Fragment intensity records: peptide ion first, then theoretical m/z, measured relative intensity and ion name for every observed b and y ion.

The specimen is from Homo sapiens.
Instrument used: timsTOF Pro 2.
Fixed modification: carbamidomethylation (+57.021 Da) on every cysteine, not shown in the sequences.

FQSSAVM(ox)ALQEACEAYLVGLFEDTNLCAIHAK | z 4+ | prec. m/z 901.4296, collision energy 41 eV
276.134	12	b2+
355.209	100	y3+
363.166	32	b3+
468.293	44	y4+
514.271	41	y9++
521.235	32	b5+
539.330	52	y5+
620.304	27	b6+
636.306	37	y11++
699.361	52	y6+
767.339	26	b7+
794.893	60	y14++
812.445	21	y7+
838.376	40	b8+
844.427	47	y15++
900.969	49	y16++
926.488	39	y8+
951.460	25	b9+
982.501	40	y17++
1018.020	33	y18++
1027.535	35	y9+
1082.541	27	y19++
1142.562	32	y10+
1162.556	37	y20++
1198.075	42	y21++
1208.562	30	b11+
1271.605	37	y11+
1279.599	37	b12+
1326.625	22	y23++
1531.757	29	y13+
1639.709	26	b15+

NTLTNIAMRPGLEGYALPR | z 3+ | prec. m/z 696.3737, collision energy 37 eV
216.098	23	b2+
272.172	19	y2+
310.182	17	y5++
329.182	22	b3+
385.256	11	y3+
430.230	12	b4+
456.293	38	y4+
508.271	14	b9++
536.793	19	y10++
544.273	16	b5+
614.844	34	y11++
619.356	20	y5+
657.357	25	b6+
676.378	20	y6+
680.364	49	y12++
715.882	80	y13++
772.424	43	y14++
805.420	23	y7+
829.446	90	y15++
879.970	100	y16++
918.504	8	y8+
936.512	27	y17++
975.526	13	y9+
987.035	11	y18++
1015.535	14	b9+
1072.579	9	y10+
1282.694	10	b12+

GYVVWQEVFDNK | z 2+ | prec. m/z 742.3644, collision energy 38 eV
221.092	39	b2+
320.160	87	b3+
376.183	45	y3+
419.229	54	b4+
523.251	32	y4+
605.308	27	b5+
622.320	33	y5+
733.367	36	b6+
751.362	39	y6+
862.409	19	b7+
879.421	99	y7+
961.478	16	b8+
1065.500	100	y8+
1164.568	39	y9+
1223.573	9	b10+
1263.637	14	y10+

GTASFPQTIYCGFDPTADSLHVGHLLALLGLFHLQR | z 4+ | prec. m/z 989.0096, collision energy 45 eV
317.146	100	b4+
492.293	91	y8++
553.320	53	y4+
561.267	49	b6+
700.389	16	y5+
790.373	34	b8+
794.478	15	y14++
813.473	52	y6+
870.494	58	y7+
903.457	39	b9+
912.541	47	y16++
983.578	58	y8+
1012.599	37	y18++
1066.520	44	b10+
1070.113	80	y19++
1096.663	33	y9+
1156.155	29	y21++
1167.700	28	y10+
1204.682	42	y22++
1212.052	59	b23++
1262.195	20	y23++
1280.582	39	b24++
1280.784	27	y11+
1335.729	33	y24++
1364.240	31	y25++
1632.853	30	y29++